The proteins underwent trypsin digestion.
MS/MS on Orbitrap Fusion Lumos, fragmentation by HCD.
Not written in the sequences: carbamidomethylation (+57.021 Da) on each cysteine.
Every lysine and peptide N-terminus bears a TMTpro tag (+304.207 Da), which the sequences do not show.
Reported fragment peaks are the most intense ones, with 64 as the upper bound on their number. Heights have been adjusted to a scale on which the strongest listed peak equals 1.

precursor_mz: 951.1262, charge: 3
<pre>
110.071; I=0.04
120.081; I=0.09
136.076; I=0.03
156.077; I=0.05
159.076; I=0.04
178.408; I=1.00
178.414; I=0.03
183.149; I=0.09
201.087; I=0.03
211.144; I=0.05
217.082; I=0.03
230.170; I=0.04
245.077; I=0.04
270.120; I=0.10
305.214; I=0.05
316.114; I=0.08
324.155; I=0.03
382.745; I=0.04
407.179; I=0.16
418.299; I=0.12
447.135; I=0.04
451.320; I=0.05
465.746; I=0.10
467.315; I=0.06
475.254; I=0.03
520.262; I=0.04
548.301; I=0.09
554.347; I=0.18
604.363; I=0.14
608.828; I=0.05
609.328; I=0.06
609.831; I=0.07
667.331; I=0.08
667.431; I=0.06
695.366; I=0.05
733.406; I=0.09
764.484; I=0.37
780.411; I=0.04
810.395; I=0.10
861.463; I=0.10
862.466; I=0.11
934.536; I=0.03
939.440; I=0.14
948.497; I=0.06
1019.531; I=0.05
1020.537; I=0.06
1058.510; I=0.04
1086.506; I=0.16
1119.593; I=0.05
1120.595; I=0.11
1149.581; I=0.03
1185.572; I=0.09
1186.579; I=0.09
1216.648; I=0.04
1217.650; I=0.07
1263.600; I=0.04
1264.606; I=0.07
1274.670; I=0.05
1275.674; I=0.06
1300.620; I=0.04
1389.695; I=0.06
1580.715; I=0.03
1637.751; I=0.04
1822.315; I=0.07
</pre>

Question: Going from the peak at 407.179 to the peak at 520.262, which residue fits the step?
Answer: The distance between the peaks is 113.083, which fits the residue mass of leucine or isoleucine (L/I), 113.084.

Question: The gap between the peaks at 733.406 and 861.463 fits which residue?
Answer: Gap: 128.057 | Match: glutamine (Q) | Residue mass: 128.059

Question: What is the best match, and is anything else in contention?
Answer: IGEEQSAEDAEDGPPELLFIHGGH
Match confidence: 99%
Other possibilities: none close

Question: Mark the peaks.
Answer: 110.071 = immonium H, 120.081 = immonium F, 156.077 = y1, 270.120 = y3, 305.214 = tag ion, 316.114 = int. GEE, 324.155 = int. PPE, 407.179 = y4, 418.299 = b1, 520.262 = y5, 604.363 = b3, 608.828 = y11(2+), 609.328 = y11(2+) M+1, 609.831 = y11(2+) M+2, 667.331 = y6, 733.406 = b4, 780.411 = y7, 861.463 = b5, 862.466 = b5 M+1, 948.497 = b6, 1019.531 = b7, 1020.537 = b7 M+1, 1119.593 = y10, 1216.648 = y11, 1263.600 = b9

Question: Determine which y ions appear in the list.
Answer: y1, y3, y4, y5, y6, y7, y10 and y11.

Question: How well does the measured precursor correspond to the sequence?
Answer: The expected m/z is 951.1284, making the error -2.3 ppm.

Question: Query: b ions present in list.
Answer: b1, b3, b4, b5, b6, b7 and b9.

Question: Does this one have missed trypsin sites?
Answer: There are none.